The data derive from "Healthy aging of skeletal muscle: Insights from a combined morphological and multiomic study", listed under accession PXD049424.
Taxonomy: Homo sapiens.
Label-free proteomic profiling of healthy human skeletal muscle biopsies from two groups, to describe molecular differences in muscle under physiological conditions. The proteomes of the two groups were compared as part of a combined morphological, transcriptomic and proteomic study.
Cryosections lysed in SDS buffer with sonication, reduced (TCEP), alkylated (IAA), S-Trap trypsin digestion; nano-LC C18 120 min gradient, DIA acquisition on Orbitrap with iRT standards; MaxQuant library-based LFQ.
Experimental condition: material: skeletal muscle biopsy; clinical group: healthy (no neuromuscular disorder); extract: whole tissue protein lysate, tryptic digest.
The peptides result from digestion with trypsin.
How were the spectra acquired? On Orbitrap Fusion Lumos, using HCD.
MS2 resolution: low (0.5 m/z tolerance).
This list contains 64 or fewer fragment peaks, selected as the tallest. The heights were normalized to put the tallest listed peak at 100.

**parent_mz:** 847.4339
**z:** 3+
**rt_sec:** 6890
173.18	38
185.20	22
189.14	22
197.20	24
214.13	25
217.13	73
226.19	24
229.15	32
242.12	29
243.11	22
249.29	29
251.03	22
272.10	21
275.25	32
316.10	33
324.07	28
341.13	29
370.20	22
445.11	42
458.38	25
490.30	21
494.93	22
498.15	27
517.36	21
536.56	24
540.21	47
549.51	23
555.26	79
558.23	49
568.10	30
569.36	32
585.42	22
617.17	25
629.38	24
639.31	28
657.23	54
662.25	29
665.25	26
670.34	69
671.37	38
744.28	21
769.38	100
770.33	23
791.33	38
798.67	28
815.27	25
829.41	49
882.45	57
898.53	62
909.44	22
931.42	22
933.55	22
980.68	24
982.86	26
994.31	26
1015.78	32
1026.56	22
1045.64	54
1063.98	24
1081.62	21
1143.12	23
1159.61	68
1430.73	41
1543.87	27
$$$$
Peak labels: a2 at 189.14 | b2 at 217.13 | y2 at 275.25 | b3 at 316.10 | b4 at 445.11 | y4 at 555.26 | b5 at 558.23 | b6-H2O at 639.31 | y5 at 670.34 | y5 isotope at 671.37 | y6 at 769.38 | y6 isotope at 770.33 | y7 at 882.45 | b8 at 898.53 | y16-H2O^2 at 933.55 | y8 at 1045.64 | y9 at 1159.61 | y12 at 1430.73 | y13 at 1543.87
Proposed sequence: SEVELVQIVIDGVNYLVDC[+47.9847]EKK (80%) or none of these (20%)